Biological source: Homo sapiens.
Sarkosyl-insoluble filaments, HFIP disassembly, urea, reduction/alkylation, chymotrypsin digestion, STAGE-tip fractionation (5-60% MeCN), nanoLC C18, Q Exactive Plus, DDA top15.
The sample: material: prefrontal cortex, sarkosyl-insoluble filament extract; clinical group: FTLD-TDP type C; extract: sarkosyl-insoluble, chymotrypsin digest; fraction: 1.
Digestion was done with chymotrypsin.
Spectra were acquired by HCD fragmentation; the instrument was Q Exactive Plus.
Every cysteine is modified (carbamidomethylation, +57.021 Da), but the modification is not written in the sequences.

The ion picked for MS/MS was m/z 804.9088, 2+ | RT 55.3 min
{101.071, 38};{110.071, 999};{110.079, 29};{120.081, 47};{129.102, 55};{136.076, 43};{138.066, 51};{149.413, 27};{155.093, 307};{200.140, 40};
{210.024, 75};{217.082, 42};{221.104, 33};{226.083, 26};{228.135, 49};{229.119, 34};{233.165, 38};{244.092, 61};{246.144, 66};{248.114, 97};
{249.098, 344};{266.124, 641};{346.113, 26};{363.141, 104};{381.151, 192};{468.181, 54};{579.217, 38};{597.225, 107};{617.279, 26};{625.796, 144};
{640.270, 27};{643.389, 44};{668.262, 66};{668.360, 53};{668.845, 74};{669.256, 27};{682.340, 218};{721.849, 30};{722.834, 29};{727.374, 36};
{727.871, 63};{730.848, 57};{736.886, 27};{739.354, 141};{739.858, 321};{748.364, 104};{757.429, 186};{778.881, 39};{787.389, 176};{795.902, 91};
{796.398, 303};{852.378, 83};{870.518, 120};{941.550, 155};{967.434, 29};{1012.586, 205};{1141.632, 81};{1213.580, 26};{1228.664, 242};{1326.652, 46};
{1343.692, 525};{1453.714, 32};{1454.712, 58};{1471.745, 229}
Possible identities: {"HQDSEAAINRQINL": "very high"}
Chemical formula: C66H109N23O24
Theoretical neutral mass: 1607.8016 Da
Error: +0.9 ppm
From protein: Ferritin heavy chain (FTH1, P02794)
Species: Homo sapiens
Peak assignments: imm Q = 101.07, imm H = 110.07, internal-SE = 217.08, y2-H2O = 228.14, y2-NH3 = 229.12, internal-QD = 244.09, y2 = 246.14, b2-H2O = 248.11, b2-NH3 = 249.10, b2 = 266.12, b3-H2O = 363.14, b3 = 381.15, b4 = 468.18, b5-H2O = 579.22, b5 = 597.23, b11-NH3²⁺ = 617.28, b11²⁺ = 625.80, a6 = 640.27, y5 = 643.39, b6 = 668.26, b12²⁺ = 682.34, y13-H2O²⁺ = 727.37, y13-NH3²⁺ = 727.87, b13-NH3²⁺ = 730.85, b13²⁺ = 739.35, y6 = 757.43, precursor-H2O²⁺ = 795.90, precursor-NH3²⁺ = 796.40, b8 = 852.38, y7 = 870.52, y8 = 941.55, y9 = 1012.59, y10 = 1141.63, y11 = 1228.66, y12-NH3 = 1326.65, y12 = 1343.69, y13-NH3 = 1454.71, y13 = 1471.75